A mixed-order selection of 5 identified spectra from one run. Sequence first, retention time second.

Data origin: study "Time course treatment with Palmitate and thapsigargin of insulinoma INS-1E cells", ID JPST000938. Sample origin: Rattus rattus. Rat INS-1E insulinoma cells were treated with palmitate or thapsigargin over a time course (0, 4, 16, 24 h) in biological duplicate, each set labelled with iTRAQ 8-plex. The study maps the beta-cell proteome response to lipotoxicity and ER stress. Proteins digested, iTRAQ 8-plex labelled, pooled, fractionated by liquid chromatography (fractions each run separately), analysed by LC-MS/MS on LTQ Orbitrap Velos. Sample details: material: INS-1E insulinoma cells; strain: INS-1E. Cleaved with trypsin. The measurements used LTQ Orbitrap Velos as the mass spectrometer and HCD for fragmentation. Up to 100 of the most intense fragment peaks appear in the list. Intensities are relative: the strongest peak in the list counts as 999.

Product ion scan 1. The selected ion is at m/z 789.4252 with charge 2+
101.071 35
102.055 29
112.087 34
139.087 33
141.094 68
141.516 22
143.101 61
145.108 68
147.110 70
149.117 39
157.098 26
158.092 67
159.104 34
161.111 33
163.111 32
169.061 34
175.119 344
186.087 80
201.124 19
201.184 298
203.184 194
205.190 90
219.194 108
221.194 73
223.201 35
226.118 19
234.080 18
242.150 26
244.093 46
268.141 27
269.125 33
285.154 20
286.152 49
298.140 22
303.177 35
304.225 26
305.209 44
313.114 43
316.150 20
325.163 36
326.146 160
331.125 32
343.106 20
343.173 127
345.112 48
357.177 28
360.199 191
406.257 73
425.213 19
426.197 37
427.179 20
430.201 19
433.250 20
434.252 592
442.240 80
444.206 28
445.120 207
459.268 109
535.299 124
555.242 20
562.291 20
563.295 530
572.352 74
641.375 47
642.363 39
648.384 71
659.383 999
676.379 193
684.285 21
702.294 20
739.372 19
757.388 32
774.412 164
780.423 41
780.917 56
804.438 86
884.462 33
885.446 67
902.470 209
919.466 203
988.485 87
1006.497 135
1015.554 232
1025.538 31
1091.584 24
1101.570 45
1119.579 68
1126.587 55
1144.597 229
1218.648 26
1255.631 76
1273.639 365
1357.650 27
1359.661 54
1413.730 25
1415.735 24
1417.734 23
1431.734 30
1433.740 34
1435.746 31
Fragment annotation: 175.119 = y1, 303.177 = y2, 360.199 = y3, 459.268 = y4, 572.352 = y5, 659.383 = y6, 774.412 = y7, 902.470 = y8, 1015.554 = y9, 1144.597 = y10, 434.252 = b1, 563.295 = b2, 676.379 = b3, 804.438 = b4, 919.466 = b5, 1006.497 = b6, 1119.579 = b7, 1218.648 = b8, 158.092 = y1-NH3, 286.152 = y2-NH3, 343.173 = y3-NH3, 442.240 = y4-NH3, 641.375 = y6-H2O, 642.363 = y6-NH3, 757.388 = y7-NH3, 884.462 = y8-H2O, 885.446 = y8-NH3, 1126.587 = y10-H2O, 988.485 = b6-H2O, 1101.570 = b7-H2O, 406.257 = a1, 535.299 = a2, 648.384 = a3, 1091.584 = a7, 780.423 = prec-H2O(2+), 780.917 = prec-NH3(2+), 157.098 = int. VG, 186.087 = int. GQ, 201.124 = int. SL, 242.150 = int. IQ, 244.093 = int. QD, 285.154 = int. VGQ, 298.140 = int. DSL-H2O, 313.114 = int. QDS-H2O, 316.150 = int. DSL, 331.125 = int. QDS, 357.177 = int. IQD, 444.206 = int. IQDS, 101.071 = immonium Q, 102.055 = immonium E, 112.087 = immonium R-NH3, 305.209 = cleaved tag
Sequence: (+304.21)-EEIQDSLVGQR
Match confidence: almost certain, 99%
Eluted at 40.6 min

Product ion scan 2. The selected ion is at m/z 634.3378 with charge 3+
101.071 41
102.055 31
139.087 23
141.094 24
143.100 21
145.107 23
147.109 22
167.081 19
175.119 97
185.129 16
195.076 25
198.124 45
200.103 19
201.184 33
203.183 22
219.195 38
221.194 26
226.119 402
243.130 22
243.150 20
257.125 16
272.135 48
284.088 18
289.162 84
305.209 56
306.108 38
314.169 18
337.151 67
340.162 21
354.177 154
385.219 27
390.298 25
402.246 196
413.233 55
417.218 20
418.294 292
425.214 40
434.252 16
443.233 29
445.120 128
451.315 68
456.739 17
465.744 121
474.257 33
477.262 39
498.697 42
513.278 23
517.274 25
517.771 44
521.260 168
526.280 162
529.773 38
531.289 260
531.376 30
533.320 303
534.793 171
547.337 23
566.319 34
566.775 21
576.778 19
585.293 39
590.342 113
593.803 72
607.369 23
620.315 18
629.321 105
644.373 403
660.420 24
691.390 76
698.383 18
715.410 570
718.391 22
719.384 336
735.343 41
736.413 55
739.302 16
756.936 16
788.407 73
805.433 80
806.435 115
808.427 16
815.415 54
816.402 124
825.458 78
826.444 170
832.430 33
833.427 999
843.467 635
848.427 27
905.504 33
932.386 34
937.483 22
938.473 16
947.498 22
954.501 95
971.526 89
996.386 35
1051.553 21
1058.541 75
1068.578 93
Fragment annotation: 175.119 = y1, 289.162 = y2, 402.246 = y3, 531.289 = y4, 644.373 = y5, 715.410 = y6, 843.467 = y7, 971.526 = y8, 1068.578 = y9, 534.793 = y9(2+), 418.294 = b1, 533.320 = b2, 590.342 = b3, 719.384 = b4, 833.427 = b5, 1058.541 = b7, 272.135 = y2-NH3, 385.219 = y3-NH3, 513.278 = y4-H2O, 698.383 = y6-NH3, 825.458 = y7-H2O, 826.444 = y7-NH3, 413.233 = y7-H2O(2+), 954.501 = y8-NH3, 477.262 = y8-H2O(2+), 1051.553 = y9-NH3, 526.280 = y9-NH3(2+), 815.415 = b5-H2O, 816.402 = b5-NH3, 390.298 = a1, 691.390 = a4, 805.433 = a5, 185.129 = int. AL, 198.124 = int. PQ-CO, 200.103 = int. QA, 226.119 = int. PQ, 243.130 = int. LE, 257.125 = int. QQ, 314.169 = int. ALE, 340.162 = int. NPQ, 354.177 = int. PQQ, 425.214 = int. PQQA, 101.071 = immonium Q, 102.055 = immonium E, 305.209 = cleaved tag
Sequence: (+304.21)-LDGENPQQALEINR
Match confidence: almost certain, 99%
Eluted at 45.3 min

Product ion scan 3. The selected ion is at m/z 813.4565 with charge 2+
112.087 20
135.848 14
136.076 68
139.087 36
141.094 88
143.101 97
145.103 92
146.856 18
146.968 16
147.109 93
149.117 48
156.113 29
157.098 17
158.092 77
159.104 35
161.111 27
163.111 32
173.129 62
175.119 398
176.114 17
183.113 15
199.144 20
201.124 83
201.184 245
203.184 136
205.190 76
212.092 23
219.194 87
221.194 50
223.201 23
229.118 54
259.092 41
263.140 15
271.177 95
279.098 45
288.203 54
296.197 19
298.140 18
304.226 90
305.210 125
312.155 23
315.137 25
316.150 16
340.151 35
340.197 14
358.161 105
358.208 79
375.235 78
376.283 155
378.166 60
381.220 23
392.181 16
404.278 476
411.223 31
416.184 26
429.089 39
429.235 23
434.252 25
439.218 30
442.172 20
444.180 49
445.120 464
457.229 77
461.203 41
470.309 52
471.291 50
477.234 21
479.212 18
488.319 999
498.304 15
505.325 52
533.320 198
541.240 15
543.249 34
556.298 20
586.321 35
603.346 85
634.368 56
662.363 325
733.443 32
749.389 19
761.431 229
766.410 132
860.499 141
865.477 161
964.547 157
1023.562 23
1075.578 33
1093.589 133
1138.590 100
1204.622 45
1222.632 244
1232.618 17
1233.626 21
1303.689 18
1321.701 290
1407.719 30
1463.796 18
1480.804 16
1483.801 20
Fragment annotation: 175.119 = y1, 288.203 = y2, 375.235 = y3, 488.319 = y4, 603.346 = y5, 766.410 = y6, 865.477 = y7, 964.547 = y8, 1093.589 = y9, 1222.632 = y10, 404.278 = b1, 533.320 = b2, 662.363 = b3, 761.431 = b4, 860.499 = b5, 1023.562 = b6, 1138.590 = b7, 158.092 = y1-NH3, 271.177 = y2-NH3, 358.208 = y3-NH3, 470.309 = y4-H2O, 471.291 = y4-NH3, 586.321 = y5-NH3, 749.389 = y6-NH3, 1075.578 = y9-H2O, 1204.622 = y10-H2O, 376.283 = a1, 505.325 = a2, 634.368 = a3, 733.443 = a4, 173.129 = int. LS-CO, 183.113 = int. LS-H2O, 199.144 = int. VV, 201.124 = int. LS, 229.118 = int. EV, 259.092 = int. EE, 263.140 = int. VY, 279.098 = int. YD, 298.140 = int. DLS-H2O, 316.150 = int. DLS, 340.151 = int. EEV-H2O, 358.161 = int. EEV, 378.166 = int. VYD, 392.181 = int. YDL, 429.235 = int. DLSI, 457.229 = int. EEVV, 477.234 = int. VVYD, 479.212 = int. YDLS, 112.087 = immonium R-NH3, 136.076 = immonium Y, 305.210 = cleaved tag
Sequence: (+304.21)-VEEVVYDLSIR
Match confidence: almost certain, 99%
Eluted at 62.1 min

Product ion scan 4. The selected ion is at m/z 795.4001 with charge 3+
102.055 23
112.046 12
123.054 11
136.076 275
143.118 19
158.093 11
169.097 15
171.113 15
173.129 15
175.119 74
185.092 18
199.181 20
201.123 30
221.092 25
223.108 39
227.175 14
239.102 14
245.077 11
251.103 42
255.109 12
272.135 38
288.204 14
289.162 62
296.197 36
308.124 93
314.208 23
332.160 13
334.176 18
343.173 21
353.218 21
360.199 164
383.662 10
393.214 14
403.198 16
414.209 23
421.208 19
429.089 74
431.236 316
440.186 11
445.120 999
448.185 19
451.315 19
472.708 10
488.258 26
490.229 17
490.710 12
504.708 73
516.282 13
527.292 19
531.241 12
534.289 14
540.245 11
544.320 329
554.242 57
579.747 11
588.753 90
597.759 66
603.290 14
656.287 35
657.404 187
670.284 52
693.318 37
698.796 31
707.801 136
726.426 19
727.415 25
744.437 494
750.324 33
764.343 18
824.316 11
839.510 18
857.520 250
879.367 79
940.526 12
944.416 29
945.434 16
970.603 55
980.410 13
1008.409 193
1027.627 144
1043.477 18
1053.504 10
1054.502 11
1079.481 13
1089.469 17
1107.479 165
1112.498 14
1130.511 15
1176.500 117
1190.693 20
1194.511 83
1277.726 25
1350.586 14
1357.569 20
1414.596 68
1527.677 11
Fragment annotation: 175.119 = y1, 289.162 = y2, 360.199 = y3, 431.236 = y4, 544.320 = y5, 657.404 = y6, 744.437 = y7, 857.520 = y8, 970.603 = y9, 1027.627 = y10, 1190.693 = y11, 1277.726 = y12, 185.092 = b2, 332.160 = b3, 488.258 = b4, 603.290 = b5, 750.324 = b6, 879.367 = b7, 440.186 = b7(2+), 1008.409 = b8, 504.708 = b8(2+), 1107.479 = b9, 554.242 = b9(2+), 1194.511 = b10, 597.759 = b10(2+), 1357.569 = b11, 1414.596 = b12, 707.801 = b12(2+), 1527.677 = b13, 764.343 = b13(2+), 158.093 = y1-NH3, 272.135 = y2-NH3, 343.173 = y3-NH3, 414.209 = y4-NH3, 527.292 = y5-NH3, 726.426 = y7-H2O, 727.415 = y7-NH3, 839.510 = y8-H2O, 944.416 = b8-CH4SO, 1043.477 = b9-CH4SO, 1089.469 = b9-H2O, 1130.511 = b10-CH4SO, 1176.500 = b10-H2O, 588.753 = b10-H2O(2+), 670.284 = b11-H2O(2+), 1350.586 = b12-CH4SO, 698.796 = b12-H2O(2+), 980.410 = a8, 1079.481 = a9, 143.118 = int. GL-CO, 171.113 = int. GL, 173.129 = int. LS-CO, 199.181 = int. LL-CO, 201.123 = int. LS, 221.092 = int. YG, 223.108 = int. SY-CO, 227.175 = int. LL, 251.103 = int. SY, 296.197 = int. LLS-H2O, 308.124 = int. SYG, 314.208 = int. LLS, 334.176 = int. YGL, 421.208 = int. SYGL, 102.055 = immonium E, 136.076 = immonium Y, 945.434 = b8-CH4SO M+1
Sequence: (+42.01)-AAFRDM(+15.99)EEVSYGLLSLLAANR
Match confidence: almost certain, 99%
Eluted at 69.2 min

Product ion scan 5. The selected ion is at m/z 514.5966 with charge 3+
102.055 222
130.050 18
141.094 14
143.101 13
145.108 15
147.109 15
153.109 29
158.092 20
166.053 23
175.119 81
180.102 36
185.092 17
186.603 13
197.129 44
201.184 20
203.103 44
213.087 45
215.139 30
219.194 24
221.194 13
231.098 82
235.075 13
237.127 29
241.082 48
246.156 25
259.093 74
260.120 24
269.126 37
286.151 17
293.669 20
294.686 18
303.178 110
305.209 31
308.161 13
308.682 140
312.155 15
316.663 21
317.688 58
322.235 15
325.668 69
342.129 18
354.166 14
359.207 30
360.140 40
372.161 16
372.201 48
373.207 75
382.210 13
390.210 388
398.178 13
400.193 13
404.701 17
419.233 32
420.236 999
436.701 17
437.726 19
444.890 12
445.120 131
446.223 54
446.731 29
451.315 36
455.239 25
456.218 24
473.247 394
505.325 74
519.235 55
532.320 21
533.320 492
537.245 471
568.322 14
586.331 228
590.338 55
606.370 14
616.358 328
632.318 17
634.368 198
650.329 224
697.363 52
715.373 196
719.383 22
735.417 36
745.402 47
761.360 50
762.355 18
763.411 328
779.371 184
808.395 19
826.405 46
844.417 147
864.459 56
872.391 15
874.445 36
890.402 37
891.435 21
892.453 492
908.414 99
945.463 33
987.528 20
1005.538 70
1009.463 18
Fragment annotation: 175.119 = y1, 246.156 = y2, 303.178 = y3, 390.210 = y4, 537.245 = y5, 269.126 = y5(2+), 650.329 = y6, 325.668 = y6(2+), 779.371 = y7, 908.414 = y8, 1009.463 = y9, 420.236 = b1, 533.320 = b2, 634.368 = b3, 763.411 = b4, 892.453 = b5, 1005.538 = b6, 158.092 = y1-NH3, 286.151 = y3-NH3, 372.201 = y4-H2O, 186.603 = y4-H2O(2+), 473.247 = y5-CH4SO, 519.235 = y5-H2O, 237.127 = y5-CH4SO(2+), 260.120 = y5-H2O(2+), 586.331 = y6-CH4SO, 632.318 = y6-H2O, 293.669 = y6-CH4SO(2+), 316.663 = y6-H2O(2+), 715.373 = y7-CH4SO, 761.360 = y7-H2O, 844.417 = y8-CH4SO, 890.402 = y8-H2O, 945.463 = y9-CH4SO, 616.358 = b3-H2O, 745.402 = b4-H2O, 874.445 = b5-H2O, 987.528 = b6-H2O, 505.325 = a2, 735.417 = a4, 864.459 = a5, 197.129 = int. IT-H2O, 203.103 = int. TE-CO, 213.087 = int. TE-H2O, 215.139 = int. IT, 231.098 = int. TE, 235.075 = int. M(+15.99)S, 241.082 = int. EE-H2O, 259.093 = int. EE, 342.129 = int. TEE-H2O, 360.140 = int. TEE, 102.055 = immonium E, 305.209 = cleaved tag, 762.355 = y7-H2O M+1
Sequence: (+304.21)-DITEEIM(+15.99)SGAR
Match confidence: almost certain, 99%
Eluted at 40.7 min